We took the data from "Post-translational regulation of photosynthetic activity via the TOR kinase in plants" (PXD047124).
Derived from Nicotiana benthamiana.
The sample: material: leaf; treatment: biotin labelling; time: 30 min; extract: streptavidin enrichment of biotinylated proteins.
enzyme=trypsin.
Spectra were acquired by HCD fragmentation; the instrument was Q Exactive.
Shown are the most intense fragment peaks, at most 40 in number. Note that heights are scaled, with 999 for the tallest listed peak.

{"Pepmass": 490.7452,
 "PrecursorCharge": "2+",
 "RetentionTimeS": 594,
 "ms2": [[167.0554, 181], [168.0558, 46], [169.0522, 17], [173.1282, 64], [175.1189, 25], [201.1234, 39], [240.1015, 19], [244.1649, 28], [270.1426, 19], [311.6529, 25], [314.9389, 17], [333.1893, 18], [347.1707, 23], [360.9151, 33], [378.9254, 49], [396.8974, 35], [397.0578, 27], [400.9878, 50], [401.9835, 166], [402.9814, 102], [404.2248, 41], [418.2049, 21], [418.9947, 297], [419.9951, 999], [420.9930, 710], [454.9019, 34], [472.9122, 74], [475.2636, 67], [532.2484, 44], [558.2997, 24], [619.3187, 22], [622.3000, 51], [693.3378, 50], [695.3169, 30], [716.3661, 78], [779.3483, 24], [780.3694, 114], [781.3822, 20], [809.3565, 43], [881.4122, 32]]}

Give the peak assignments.
173.1282 a2 | 175.1189 y1 | 201.1234 b2 | 270.1426 b3-H2O | 311.6529 y6^2+ | 333.1893 y3 | 347.1707 y7^2+ | 404.2248 y4 | 475.2636 y5 | 558.2997 y6-CH4SO | 622.3000 y6 | 693.3378 y7 | 716.3661 y8-CH4SO | 780.3694 y8 | 881.4122 y9

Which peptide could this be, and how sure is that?
VTSAM(ox)AAASR
Confidence in the match: confident

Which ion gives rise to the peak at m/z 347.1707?
The signal at m/z 347.1707 corresponds to y7^2+, namely the last 7 residues (AMAAASR), charge 2+.

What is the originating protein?
Uncharacterized protein LOC104215602 isoform X1 (LOC104215602, A0A1U7VFU2, Nicotiana sylvestris), residues 769 to 778; it is shared, with other genes numbering 9.

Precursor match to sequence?
m/z calculated: 490.7451. Resulting error: +0.2 ppm.